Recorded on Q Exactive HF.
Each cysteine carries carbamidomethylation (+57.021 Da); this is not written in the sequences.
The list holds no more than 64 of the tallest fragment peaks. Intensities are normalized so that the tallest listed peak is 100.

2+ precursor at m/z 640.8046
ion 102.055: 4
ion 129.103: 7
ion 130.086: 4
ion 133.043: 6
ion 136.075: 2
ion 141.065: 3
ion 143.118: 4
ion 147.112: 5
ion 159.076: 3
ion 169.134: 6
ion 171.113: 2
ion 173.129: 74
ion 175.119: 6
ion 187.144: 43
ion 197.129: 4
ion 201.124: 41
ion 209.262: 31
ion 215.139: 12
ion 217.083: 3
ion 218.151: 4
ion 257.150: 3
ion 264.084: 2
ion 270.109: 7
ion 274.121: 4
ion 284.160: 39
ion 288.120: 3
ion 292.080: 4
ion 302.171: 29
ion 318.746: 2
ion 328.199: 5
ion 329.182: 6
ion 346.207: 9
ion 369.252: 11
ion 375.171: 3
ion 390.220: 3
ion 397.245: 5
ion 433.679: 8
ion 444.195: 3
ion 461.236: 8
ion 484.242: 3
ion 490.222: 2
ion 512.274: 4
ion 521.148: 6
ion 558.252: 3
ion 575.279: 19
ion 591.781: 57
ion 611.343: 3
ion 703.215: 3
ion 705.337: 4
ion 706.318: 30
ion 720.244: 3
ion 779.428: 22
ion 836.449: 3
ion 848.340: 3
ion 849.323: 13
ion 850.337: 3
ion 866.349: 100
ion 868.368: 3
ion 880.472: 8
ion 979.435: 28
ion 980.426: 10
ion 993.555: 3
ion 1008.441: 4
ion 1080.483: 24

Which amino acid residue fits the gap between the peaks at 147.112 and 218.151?
A residue mass of 71.037, that of alanine (A), matches the observed gap of 71.039.

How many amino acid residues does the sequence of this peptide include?
11 residues in total.

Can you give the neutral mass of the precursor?
That works out to 1279.595 Da: (m/z − 1.00728) × 2.

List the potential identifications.
SLTICMNDQAK, confident, 99%

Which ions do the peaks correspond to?
129.103: y1-H2O
130.086: y1-NH3
133.043: imm C(cam)
147.112: y1
173.129: a2
187.144: int LT-CO
197.129: int LT-H2O
201.124: b2
215.139: int LT
218.151: y2
264.084: int CM-CO
274.121: int IC
284.160: b3-H2O
292.080: int CM
302.171: b3
328.199: y3-H2O
329.182: y3-NH3
346.207: y3
375.171: int TIC
397.245: b4-H2O
433.679: y7^2
461.236: y4
490.222: y8^2
521.148: int CMND
558.252: y5-NH3
848.340: y7-H2O
849.323: y7-NH3
850.337: y7-NH3 iso1
866.349: y7
979.435: y8
980.426: y8 iso1
1080.483: y9